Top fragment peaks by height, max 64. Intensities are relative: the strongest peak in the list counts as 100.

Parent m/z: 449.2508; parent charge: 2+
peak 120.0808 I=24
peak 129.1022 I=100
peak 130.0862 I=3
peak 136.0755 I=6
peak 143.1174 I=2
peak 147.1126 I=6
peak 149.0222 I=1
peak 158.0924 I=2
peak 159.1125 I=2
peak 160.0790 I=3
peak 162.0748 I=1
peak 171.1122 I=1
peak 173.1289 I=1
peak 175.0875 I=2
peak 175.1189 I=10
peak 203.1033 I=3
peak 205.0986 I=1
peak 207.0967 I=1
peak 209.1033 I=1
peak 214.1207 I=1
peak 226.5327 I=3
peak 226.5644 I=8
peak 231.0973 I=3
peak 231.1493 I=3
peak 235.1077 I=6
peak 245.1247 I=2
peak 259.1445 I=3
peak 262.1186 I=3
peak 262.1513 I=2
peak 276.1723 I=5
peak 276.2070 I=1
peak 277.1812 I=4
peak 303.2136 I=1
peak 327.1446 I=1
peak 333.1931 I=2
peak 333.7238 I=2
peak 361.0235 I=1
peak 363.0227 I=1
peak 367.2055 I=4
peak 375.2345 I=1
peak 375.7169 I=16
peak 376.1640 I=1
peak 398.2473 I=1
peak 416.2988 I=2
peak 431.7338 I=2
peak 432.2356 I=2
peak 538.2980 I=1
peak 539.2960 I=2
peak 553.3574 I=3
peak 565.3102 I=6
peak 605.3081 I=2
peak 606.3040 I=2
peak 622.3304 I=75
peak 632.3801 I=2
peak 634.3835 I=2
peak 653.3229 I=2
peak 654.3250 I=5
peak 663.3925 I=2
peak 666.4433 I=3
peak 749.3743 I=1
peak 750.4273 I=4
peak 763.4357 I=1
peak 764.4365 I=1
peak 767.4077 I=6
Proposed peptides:
#1 FKGGFVSR (98%)
PTMs: none
Molecular formula: C42H64N12O10
Precursor error: +0.2 ppm
Bonds covered: 5 of 7
Protein match: Ribosomal protein uS12 methylthiotransferase RimO (rimO, H9UDW7)
Residues: 163-170
Organism: Fervidobacterium pennivorans
Precursor neutral mass: 896.487 Da
Order not fixed by the main ion series: G4-V6
Ions assigned: 175.1189 [y1], 262.1513 [y2], 565.3102 [y5], 622.3304 [y6], 750.4273 [y7], 375.7169 [y7^2], 276.1723 [b2], 333.1931 [b3], 158.0924 [y1-NH3], 245.1247 [y2-NH3], 605.3081 [y6-NH3], 367.2055 [y7-NH3^2], 259.1445 [b2-NH3], 205.0986 [internal GF], 262.1186 [internal GGF], 120.0808 [immonium F]

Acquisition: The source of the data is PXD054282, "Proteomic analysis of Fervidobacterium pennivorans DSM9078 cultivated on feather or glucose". Origin (species): Fervidobacterium pennivorans DSM 9078. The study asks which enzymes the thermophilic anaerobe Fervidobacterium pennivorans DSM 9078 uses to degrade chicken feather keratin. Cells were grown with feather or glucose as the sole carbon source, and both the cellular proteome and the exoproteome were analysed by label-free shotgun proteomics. Experimental condition: strain: DSM 9078; genome: CP003260. Proteins were proteolysed with trypsin. The mass spectrometer was Orbitrap Exploris 480.